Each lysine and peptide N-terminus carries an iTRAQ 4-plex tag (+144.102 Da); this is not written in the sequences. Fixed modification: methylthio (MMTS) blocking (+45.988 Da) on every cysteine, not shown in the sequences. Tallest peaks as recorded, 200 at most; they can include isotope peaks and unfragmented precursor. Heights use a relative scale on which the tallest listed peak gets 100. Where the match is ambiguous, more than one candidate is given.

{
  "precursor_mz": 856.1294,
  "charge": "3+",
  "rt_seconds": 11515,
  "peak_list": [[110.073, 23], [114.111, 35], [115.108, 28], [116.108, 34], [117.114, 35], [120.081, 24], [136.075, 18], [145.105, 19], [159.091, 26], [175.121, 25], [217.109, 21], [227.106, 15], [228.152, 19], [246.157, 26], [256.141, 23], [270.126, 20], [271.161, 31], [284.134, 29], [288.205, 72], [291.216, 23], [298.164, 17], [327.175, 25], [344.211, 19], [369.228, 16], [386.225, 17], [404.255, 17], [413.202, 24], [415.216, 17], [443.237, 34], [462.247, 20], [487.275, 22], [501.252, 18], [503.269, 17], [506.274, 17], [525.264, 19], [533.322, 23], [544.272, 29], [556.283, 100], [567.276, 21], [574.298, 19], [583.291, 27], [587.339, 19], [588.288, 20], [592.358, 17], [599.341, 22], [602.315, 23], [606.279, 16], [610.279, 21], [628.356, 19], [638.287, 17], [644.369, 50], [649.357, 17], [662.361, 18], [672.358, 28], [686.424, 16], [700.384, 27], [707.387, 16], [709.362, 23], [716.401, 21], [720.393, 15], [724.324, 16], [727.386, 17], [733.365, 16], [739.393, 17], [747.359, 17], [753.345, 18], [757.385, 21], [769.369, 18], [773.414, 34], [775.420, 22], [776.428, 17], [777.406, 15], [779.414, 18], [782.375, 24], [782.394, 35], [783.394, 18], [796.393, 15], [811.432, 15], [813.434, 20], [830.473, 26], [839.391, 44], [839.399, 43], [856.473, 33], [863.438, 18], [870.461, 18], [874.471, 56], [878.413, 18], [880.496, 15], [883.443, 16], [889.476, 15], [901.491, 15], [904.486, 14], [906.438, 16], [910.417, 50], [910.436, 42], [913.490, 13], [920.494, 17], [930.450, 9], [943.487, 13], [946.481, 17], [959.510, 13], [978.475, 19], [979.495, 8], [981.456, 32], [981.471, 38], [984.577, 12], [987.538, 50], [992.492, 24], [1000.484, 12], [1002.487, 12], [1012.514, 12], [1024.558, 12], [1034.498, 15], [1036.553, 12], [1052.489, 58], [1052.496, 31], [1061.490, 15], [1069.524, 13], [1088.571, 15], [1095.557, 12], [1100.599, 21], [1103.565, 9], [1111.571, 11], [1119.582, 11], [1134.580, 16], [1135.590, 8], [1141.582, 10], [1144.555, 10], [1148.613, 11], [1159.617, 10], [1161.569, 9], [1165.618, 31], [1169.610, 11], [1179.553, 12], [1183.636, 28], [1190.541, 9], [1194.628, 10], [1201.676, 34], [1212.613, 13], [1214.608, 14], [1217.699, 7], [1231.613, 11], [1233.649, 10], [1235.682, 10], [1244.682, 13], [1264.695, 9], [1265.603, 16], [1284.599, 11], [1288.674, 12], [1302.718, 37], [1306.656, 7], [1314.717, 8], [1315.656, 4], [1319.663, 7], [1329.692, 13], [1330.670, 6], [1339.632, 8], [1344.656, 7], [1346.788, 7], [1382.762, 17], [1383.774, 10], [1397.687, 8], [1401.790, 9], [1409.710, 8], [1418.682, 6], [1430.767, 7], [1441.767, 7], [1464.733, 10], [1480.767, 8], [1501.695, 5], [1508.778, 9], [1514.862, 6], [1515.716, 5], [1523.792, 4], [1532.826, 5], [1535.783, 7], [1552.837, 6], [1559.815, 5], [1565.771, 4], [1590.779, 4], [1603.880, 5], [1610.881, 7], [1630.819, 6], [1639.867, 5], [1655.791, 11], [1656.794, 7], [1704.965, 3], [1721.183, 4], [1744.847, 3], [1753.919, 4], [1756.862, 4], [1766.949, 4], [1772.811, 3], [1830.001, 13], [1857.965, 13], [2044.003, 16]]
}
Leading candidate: QAPDPEGAAALVTTLLTEGIADLR (99%)
Modified residues: only the fixed ones
Theoretical neutral mass: 2565.3772 Da
Mass error: -4.2 ppm
Matched intensity: 26%
From protein: ROK family protein (DN052_10520, A0A2W1KNK0)
Residues: 42-65
Neutral mass: 2565.366 Da
Peak assignments: 114.111 (reporter), 115.108 (reporter), 116.108 (reporter), 117.114 (reporter), 175.121 (y(1)), 288.205 (y(2)), 327.175 (b(2)-NH3), 344.211 (b(2)), 556.283 (b(4)), 587.339 (y(5)), 644.369 (y(6)), 773.414 (y(7)), 782.375 (b(6)), 839.399 (b(7)), 874.471 (y(8)), 910.436 (b(8)), 981.471 (b(9)), 987.538 (y(9)), 1034.498 (b(10)-H2O), 1052.496 (b(10)), 1103.565 (y(22)-NH3²⁺), 1165.618 (b(11)), 1201.676 (y(11)), 1302.718 (y(12)), 1401.790 (y(13)), 1514.862 (y(14))

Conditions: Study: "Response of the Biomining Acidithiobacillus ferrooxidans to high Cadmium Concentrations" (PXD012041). The sample under study is from Acidithiobacillus ferrooxidans ATCC 53993. The sample: strain: ATCC 53993; material: cells; itraq mix: control (114), adapted to 100 mM CdSO4 (115), 60 min shock in 75 mM CdSO4 (116). Protease for the digest: trypsin. The spectra were recorded on TripleTOF 5600.